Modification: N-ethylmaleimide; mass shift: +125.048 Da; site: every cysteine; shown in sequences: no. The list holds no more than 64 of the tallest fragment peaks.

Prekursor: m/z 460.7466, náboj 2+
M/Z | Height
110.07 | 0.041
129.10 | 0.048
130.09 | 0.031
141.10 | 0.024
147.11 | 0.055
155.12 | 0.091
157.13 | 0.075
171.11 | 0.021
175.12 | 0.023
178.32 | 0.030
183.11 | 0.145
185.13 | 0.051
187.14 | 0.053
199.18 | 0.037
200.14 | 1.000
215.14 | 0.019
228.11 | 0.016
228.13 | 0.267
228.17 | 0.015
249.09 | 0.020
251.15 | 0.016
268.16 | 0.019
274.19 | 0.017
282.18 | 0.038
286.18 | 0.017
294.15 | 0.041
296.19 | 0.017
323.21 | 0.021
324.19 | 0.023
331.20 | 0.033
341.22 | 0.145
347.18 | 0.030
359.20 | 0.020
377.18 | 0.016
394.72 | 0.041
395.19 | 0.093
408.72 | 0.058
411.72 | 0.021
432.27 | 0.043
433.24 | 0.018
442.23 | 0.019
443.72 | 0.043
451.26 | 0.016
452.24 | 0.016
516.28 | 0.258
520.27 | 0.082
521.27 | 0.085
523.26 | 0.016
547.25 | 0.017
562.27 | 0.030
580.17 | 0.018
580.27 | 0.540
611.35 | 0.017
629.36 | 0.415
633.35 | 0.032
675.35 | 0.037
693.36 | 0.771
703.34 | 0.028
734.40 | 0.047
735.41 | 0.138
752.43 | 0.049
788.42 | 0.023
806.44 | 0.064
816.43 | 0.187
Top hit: NLLGQTM[Oxidation]K
Confidence: near certain, 99%
Alternatives: none close
PTMs: oxidation on M7
Elemental formula: C38H69N11O13S
Monoisotopic mass: 919.4797 Da
Measured neutral mass: 919.479 Da
Assignments: 200.14: a2, 693.36: y6, 580.27: y5, 629.36: y6-CH4SO, 228.13: b2, 516.28: y5-CH4SO, 341.22: b3, 395.19: y3, 806.44: y7, 147.11: y1, 129.10: y1-H2O, 294.15: y2, 394.72: y7-H2O 2+, 675.35: y6-H2O, 331.20: y3-CH4SO, 130.09: y1-NH3, 562.27: y5-H2O, 347.18: y6 2+, 788.42: y7-H2O, 324.19: b3-NH3, 171.11: int. LG, 323.21: b3-H2O, 249.09: int. TM[Oxidation], 377.18: y3-H2O, 452.24: precursor-NH3 2+, 523.26: y4

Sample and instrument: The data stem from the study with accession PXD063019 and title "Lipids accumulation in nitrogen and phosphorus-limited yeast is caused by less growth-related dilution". Species listed for the study: Yarrowia lipolytica and Rhodotorula toruloides. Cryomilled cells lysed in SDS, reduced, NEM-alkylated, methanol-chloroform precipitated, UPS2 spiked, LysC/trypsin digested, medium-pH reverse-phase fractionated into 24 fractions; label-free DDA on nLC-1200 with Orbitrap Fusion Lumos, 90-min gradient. Sample conditions: strain: IFO0880; material: cells; method: label-free data-dependent acquisition, Orbitrap Fusion Lumos. Digestion protease: trypsin. The method of fragmentation was HCD.